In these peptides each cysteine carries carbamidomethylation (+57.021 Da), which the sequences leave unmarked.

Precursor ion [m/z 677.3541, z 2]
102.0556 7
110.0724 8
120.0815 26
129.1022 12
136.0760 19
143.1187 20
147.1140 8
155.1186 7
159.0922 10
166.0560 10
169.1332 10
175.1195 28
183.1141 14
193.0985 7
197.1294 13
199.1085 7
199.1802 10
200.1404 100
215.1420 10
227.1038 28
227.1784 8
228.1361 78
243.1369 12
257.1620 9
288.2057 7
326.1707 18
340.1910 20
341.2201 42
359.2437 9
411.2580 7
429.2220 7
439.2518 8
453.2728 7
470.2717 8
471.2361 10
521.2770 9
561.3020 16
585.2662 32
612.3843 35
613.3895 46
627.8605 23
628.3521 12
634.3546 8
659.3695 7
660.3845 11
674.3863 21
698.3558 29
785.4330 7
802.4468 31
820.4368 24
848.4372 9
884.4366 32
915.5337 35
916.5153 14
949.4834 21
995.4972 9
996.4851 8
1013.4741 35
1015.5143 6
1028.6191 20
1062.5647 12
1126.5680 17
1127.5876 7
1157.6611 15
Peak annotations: immonium E at 102.0556, immonium Y at 136.0760, immonium W at 159.0922, y1 at 166.0560, a2 at 200.1404, b2 at 228.1361, b3 at 341.2201, b4 at 470.2717, y3 at 471.2361, y4-CH4SO at 521.2770, y4 at 585.2662, y5-CH4SO at 634.3546, y5 at 698.3558, y6-CH4SO at 820.4368, y6 at 884.4366, y7-CH4SO at 949.4834, y7 at 1013.4741, y8-CH4SO at 1062.5647, y8 at 1126.5680
Leading candidate: NLIEWLNK(me)YM(ox)
ID confidence: high, 85%
Other contenders: something else [very low, 15%]
Chemical formula: C63H96N14O17S
Error: +10.2 ppm
Backbone bonds with an ion: 7 of 9
Taxon: Homo sapiens
Observed mass: 1352.694 Da

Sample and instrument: Organism(s): Homo sapiens. Conditions of this sample: material: kidney biopsy, formalin-fixed paraffin-embedded; clinical group: focal segmental glomerulosclerosis (children). Proteolysis: trypsin. Tandem mass spectra were obtained on Q Exactive HF by means of HCD fragmentation.